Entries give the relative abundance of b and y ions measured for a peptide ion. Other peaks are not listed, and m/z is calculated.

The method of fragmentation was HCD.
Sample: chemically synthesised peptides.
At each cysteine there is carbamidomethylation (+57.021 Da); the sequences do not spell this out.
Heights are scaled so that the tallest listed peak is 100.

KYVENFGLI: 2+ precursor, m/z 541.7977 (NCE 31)
132.102 99 y1
245.186 23 y2
292.166 4 b2
317.663 3 b5^2
391.234 9 b3
419.708 6 b7^2
520.277 10 b4
634.320 49 b5
781.388 9 b6
838.409 100 b7
951.493 53 b8

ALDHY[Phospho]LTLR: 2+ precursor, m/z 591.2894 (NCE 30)
175.119 31 y1
185.128 16 b2
288.203 11 y2
300.155 3 b3
389.251 11 y3
437.214 11 b4
441.715 94 y6^2
499.229 100 y7^2
502.335 24 y4
555.771 39 y8^2
680.244 11 b5
745.364 51 y5
793.328 6 b6
882.423 25 y6
997.450 44 y7
1007.460 6 b8

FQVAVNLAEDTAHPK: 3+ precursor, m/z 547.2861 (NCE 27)
147.113 4 y1
244.166 29 y2
276.134 73 b2
334.672 1 y6^2
375.203 13 b3
381.224 11 y3
399.193 5 y7^2
434.712 11 y8^2
446.240 12 b4
452.262 7 y4
491.254 4 y9^2
545.308 11 b5
548.275 18 y10^2
553.309 17 y5
597.809 17 y11^2
633.328 36 y12^2
659.351 40 b6
668.336 38 y6
682.862 100 y13^2
746.891 11 y14^2
772.435 18 b7
797.379 81 y7
843.472 1 b8
868.416 62 y8
981.500 14 y9
1095.543 13 y10
1194.611 3 y11